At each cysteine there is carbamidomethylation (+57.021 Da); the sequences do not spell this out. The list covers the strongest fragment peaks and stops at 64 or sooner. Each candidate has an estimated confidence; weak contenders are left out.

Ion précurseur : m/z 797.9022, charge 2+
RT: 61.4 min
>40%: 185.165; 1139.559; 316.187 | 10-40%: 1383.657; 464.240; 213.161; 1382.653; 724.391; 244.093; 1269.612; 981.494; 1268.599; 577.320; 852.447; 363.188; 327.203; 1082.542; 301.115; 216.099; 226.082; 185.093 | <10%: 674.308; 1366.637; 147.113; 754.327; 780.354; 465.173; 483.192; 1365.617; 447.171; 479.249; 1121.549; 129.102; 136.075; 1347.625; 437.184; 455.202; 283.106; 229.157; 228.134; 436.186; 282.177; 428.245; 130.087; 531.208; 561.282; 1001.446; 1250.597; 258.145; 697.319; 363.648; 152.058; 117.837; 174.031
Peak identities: y1 = 147.113, y3 = 363.188, y4 = 464.240, y5 = 577.320, y6 = 724.391, y7 = 852.447, y8 = 981.494, y9 = 1082.542, y10 = 1139.559, y11 = 1268.599, y12 = 1382.653, b2 = 213.161, b3 = 327.203, y1-H2O = 129.102, y1-NH3 = 130.087, y2-H2O = 258.145, y10-H2O = 1121.549, y10-H2O(2+) = 561.282, y11-H2O = 1250.597, y12-NH3 = 1365.617, b9-NH3 = 1001.446, a2 = 185.165, NE-CO internal = 216.099, NE-H2O internal = 226.082, IN internal = 228.134, NE internal = 244.093, NEG-H2O internal = 283.106, NEG internal = 301.115, y11 iso1 = 1269.612, y12 iso1 = 1383.657
Proposed sequence: VINEGTEQFITSEK
Conf.: 99%
Calculated monoisotopic mass: 1593.7886 Da
Mass error: +0.8 ppm
Intensity explained: 75%
Backbone bonds with an ion: 11 of 13
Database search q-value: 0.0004
Neutral mass: 1593.790 Da
Order not shown by the fragments: V1-I2, S12-E13

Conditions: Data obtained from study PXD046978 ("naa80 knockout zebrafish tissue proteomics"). The sample analysed here came from Danio rerio. Proteolytic enzyme: trypsin. Instrument = Orbitrap Exploris 480; fragmentation = HCD.